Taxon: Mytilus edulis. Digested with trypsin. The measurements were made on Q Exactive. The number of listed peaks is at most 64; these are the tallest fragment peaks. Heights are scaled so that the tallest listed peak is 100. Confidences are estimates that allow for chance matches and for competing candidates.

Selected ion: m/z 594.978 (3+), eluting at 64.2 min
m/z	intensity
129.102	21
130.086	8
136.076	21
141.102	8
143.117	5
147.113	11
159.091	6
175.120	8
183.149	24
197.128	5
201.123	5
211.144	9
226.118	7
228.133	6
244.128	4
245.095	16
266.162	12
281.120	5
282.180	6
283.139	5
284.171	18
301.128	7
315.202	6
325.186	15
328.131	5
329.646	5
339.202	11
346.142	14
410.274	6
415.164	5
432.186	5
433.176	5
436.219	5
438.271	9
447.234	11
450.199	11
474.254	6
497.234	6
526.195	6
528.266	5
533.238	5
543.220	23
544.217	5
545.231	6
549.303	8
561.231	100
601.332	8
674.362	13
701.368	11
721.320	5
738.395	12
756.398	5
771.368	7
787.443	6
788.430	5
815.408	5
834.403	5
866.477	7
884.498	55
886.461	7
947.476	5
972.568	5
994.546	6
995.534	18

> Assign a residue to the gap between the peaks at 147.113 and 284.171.
The peaks are 137.058 apart, matching histidine (H) with residue mass 137.059.

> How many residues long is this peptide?
Length: 15 residues.

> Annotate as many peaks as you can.
| m/z | ion |
|---|---|
| 147.113 | y(1) |
| 284.171 | y(2) |
| 447.234 | y(3) |
| 674.362 | y(5) |
| 787.443 | y(6) |
| 884.498 | y(7) |
| 245.095 | b(2) |
| 346.142 | b(3) |
| 433.176 | b(4) |
| 561.231 | b(5) |
| 771.368 | b(7) |
| 129.102 | y(1)-H2O |
| 130.086 | y(1)-NH3 |
| 266.162 | y(2)-H2O |
| 995.534 | y(8)-NH3 |
| 328.131 | b(3)-H2O |
| 415.164 | b(4)-H2O |
| 497.234 | b(5)-CH4SO |
| 543.220 | b(5)-H2O |
| 533.238 | a(5) |
| 183.149 | internal-PL-CO |
| 211.144 | internal-PL |
| 226.118 | internal-QP |
| 228.133 | internal-IN |
| 301.128 | internal-YH |
| 325.186 | internal-PIN |
| 339.202 | internal-QPL |
| 438.271 | internal-PINL |
| 601.332 | internal-PINLY |
| 738.395 | internal-PINLYH |
| 136.076 | imm(Y) |

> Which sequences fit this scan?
{"PM[Oxidation]TSQPLQPINLYHK": "98%"}